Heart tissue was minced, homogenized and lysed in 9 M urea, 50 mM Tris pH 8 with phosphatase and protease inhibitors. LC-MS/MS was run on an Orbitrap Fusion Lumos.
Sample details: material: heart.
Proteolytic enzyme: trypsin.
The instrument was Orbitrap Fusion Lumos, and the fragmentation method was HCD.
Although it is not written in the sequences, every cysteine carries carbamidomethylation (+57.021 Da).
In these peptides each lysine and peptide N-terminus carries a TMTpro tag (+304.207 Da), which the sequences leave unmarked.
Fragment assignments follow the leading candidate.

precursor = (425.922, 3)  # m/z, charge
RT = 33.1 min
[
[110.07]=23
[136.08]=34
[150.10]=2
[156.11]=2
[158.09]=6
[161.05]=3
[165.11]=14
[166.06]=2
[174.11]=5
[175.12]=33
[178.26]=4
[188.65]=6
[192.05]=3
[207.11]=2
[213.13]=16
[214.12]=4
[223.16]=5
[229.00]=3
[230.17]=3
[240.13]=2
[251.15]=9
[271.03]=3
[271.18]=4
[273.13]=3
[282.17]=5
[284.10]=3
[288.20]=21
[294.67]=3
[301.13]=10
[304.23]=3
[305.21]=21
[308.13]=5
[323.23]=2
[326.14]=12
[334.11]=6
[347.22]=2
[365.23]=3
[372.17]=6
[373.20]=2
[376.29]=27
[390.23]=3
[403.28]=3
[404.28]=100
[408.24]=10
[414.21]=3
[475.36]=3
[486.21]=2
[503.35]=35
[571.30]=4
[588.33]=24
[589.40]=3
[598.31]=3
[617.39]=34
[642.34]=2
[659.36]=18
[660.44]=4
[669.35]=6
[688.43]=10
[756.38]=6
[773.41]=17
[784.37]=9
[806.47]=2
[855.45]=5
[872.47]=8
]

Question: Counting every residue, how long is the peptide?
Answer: It contains 8 residues.

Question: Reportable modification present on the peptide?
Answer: No, there is none to report.

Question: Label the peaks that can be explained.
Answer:
y1 +R	175.12
y2 +L	288.20
y3^2+ +H	213.13
y4 +Y	588.33
y4^2+	294.67
y5 +A	659.36
y6 +N	773.41
y7 +V	872.47
b1 +V	404.28
b2 +V	503.35
b3 +N	617.39
b4 +A	688.43
y1-NH3	158.09
y2-NH3	271.18
y3-NH3	408.24
y4-NH3	571.30
y5-NH3	642.34
y6-NH3	756.38
y7-NH3	855.45
a1	376.29
a2	475.36
a3	589.40
a4	660.44
internal VN	214.12
internal HL-CO	223.16
internal HL	251.15
internal YH-CO	273.13
internal YH	301.13
internal AYH	372.17
internal YHL	414.21
internal NAYH	486.21
H immonium	110.07
Y immonium	136.08
cleaved tag	305.21

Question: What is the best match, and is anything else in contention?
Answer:
  VVNAYHLR: secure, 99%

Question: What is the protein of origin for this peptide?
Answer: 5'-AMP-activated protein kinase catalytic subunit alpha-2 (Prkaa2, Q8BRK8), residues 432 to 439.

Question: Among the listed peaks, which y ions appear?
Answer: y1, y2, y3, y4, y5, y6 and y7.

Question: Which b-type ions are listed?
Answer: b1, b2, b3 and b4.